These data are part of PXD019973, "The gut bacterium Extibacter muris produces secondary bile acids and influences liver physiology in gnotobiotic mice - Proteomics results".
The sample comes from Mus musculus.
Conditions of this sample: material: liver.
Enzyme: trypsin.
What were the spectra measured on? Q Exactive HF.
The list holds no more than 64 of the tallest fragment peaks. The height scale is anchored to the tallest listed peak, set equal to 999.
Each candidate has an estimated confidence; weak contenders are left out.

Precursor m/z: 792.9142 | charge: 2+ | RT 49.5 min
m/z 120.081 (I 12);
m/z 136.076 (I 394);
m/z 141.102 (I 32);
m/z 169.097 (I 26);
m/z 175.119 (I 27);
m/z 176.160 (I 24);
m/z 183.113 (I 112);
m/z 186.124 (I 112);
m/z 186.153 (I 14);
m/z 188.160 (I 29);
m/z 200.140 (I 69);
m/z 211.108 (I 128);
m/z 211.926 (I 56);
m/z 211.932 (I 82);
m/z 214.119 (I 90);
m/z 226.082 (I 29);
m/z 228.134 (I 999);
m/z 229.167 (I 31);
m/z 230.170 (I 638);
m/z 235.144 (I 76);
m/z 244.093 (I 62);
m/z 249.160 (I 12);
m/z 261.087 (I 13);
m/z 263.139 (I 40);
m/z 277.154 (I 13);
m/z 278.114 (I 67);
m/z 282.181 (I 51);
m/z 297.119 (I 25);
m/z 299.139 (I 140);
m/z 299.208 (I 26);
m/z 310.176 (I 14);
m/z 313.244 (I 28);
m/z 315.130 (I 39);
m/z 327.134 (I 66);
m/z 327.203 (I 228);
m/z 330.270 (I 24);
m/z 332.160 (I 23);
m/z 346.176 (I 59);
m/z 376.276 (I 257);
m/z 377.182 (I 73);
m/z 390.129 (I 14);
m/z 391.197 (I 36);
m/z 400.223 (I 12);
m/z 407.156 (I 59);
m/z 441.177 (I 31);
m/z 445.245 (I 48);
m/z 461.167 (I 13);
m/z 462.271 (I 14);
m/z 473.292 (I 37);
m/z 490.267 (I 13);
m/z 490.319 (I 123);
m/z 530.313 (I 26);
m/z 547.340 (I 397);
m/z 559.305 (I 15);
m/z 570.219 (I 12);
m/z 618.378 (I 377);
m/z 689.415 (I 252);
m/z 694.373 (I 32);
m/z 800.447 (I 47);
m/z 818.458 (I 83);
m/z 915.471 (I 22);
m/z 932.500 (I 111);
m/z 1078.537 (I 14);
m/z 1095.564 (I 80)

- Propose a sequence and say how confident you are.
  INVYYNEAAGNK[+229.1629] (prob. 99%)

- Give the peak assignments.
  m/z 376.276: y1
m/z 490.319: y2
m/z 547.340: y3
m/z 618.378: y4
m/z 689.415: y5
m/z 818.458: y6
m/z 932.500: y7
m/z 1095.564: y8
m/z 228.134: b2
m/z 327.203: b3
m/z 490.267: b4
m/z 473.292: y2-NH3
m/z 530.313: y3-NH3
m/z 800.447: y6-H2O
m/z 915.471: y7-NH3
m/z 1078.537: y8-NH3
m/z 211.108: b2-NH3
m/z 310.176: b3-NH3
m/z 200.140: a2
m/z 299.208: a3
m/z 462.271: a4
m/z 186.124: internal NV-CO
m/z 214.119: internal NV
m/z 226.082: internal NE-H2O
m/z 235.144: internal VY-CO
m/z 244.093: internal NE
m/z 263.139: internal VY
m/z 278.114: internal YN
m/z 297.119: internal NEA-H2O
m/z 299.139: internal YY-CO
m/z 315.130: internal NEA
m/z 327.134: internal YY
m/z 377.182: internal NVY
m/z 407.156: internal YNE
m/z 441.177: internal YYN
m/z 570.219: internal YYNE
m/z 136.076: imm. Y
m/z 230.170: intact tag

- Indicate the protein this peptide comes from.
  Tubulin beta-2A chain (Tubb2a, Q7TMM9), residues 47 to 58.

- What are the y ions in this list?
  y1, y2, y3, y4, y5, y6, y7 and y8.

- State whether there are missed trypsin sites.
  Zero missed sites.